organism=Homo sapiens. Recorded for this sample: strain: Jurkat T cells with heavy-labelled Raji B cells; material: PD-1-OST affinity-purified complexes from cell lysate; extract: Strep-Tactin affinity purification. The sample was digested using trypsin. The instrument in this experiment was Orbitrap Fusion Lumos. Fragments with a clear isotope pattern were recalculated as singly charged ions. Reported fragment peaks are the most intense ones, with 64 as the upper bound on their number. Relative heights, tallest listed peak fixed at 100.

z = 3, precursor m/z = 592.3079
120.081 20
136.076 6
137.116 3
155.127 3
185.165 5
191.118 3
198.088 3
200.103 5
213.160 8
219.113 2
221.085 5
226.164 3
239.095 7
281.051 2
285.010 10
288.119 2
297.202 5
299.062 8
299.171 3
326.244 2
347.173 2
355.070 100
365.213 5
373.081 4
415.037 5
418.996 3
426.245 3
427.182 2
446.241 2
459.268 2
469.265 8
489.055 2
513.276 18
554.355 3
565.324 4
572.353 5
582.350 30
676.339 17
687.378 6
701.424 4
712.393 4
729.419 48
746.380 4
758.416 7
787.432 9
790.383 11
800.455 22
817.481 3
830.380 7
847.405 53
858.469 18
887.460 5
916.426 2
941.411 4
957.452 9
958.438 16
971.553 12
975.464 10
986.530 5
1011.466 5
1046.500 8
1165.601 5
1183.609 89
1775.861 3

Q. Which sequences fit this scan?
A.
- K(+8)FNALFAQGNYSEAAK(+8), 99%

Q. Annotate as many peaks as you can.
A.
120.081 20 imm(F)
136.076 6 imm(Y)
137.116 3 y1-H2O
155.127 3 y1
185.165 5 none
191.118 3 int. FA-CO
198.088 3 none
200.103 5 int. AQ
213.160 8 none
219.113 2 int. FA
221.085 5 none
226.164 3 y2
239.095 7 none
281.051 2 none
285.010 10 none
288.119 2 int. SEA
297.202 5 y3
299.062 8 none
299.171 3 int. NAL
326.244 2 none
347.173 2 int. FAQ
355.070 100 none
365.213 5 b6++
373.081 4 none
415.037 5 none
418.996 3 none
426.245 3 y4
427.182 2 none
446.241 2 int. FNAL
459.268 2 none
469.265 8 b4
489.055 2 none
513.276 18 y5
554.355 3 a5
565.324 4 b5-NH3
572.353 5 none
582.350 30 b5
676.339 17 y6
687.378 6 none
701.424 4 a6
712.393 4 b6-NH3
729.419 48 b6
746.380 4 none
758.416 7 none
787.432 9 none
790.383 11 y7
800.455 22 b7
817.481 3 none
830.380 7 y8-NH3
847.405 53 y8
858.469 18 none
887.460 5 none
916.426 2 none
941.411 4 none
957.452 9 y9-H2O
958.438 16 y9-NH3
971.553 12 none
975.464 10 y9
986.530 5 none
1011.466 5 none
1046.500 8 y10
1165.601 5 none
1183.609 89 none
1775.861 3 none

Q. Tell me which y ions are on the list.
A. y1, y2, y3, y4, y5, y6, y7, y8, y9 and y10.

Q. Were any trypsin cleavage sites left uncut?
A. There are none.

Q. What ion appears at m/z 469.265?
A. m/z 469.265 = b4; the first 4 residues (KFNA), charge 1+.

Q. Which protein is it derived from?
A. Clathrin heavy chain 1 (CLTC, Q00610), residues 367 to 382.